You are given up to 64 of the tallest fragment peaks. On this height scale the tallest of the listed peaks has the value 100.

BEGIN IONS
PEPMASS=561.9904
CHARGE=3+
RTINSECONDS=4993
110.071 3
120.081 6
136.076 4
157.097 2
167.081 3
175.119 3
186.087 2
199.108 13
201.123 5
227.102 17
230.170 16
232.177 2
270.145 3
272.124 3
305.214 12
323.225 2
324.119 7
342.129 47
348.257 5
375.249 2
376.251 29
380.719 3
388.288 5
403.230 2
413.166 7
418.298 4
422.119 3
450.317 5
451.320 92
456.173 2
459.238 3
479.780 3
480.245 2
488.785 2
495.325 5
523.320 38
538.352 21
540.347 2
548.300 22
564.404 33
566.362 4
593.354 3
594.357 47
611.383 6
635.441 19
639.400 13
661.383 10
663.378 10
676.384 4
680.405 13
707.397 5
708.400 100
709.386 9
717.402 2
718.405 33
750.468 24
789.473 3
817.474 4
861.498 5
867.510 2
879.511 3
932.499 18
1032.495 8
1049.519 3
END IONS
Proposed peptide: (tmtpro)-AFANPEDALK(tmtpro)
Chance of being right: 0.99
Elemental formula: C64[13C]14H124N14[15N]4O22 | Monoisotopic mass: 1682.9489 Da | Error: +0.3 ppm | Explained intensity: 69% | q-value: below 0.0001 | Protein match: Prostaglandin E synthase (Ptges, Q9JM51) | Position in protein: 44-53 | Precursor neutral mass: 1682.949 Da | Residues whose order the peaks leave open: none
Ion assignments:
120.08: Imm-F
186.09: internal AN
199.11: internal PE-CO
227.10: internal PE
305.21: tag ion
324.12: internal PED-H2O
342.13: internal PED
348.26: a(1)
376.25: b(1)
413.17: internal PEDA
451.32: y(1)
456.17: internal NPED
479.78: y(6)-H2O^2+
488.79: y(6)^2+
495.33: a(2)
523.32: b(2)
564.40: y(2)
566.36: a(3)
594.36: b(3)
635.44: y(3)
680.41: a(4)
708.40: b(4)
750.47: y(4)
861.50: y(5)-H2O
879.51: y(5)
1032.50: b(7)-NH3
1049.52: b(7)

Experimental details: Sample source (organism): Mus musculus. The sample: material: chondrocytes; extract: total protein (unenriched); fraction: 05. Digestion protease: trypsin. Instrument: Orbitrap Fusion Lumos.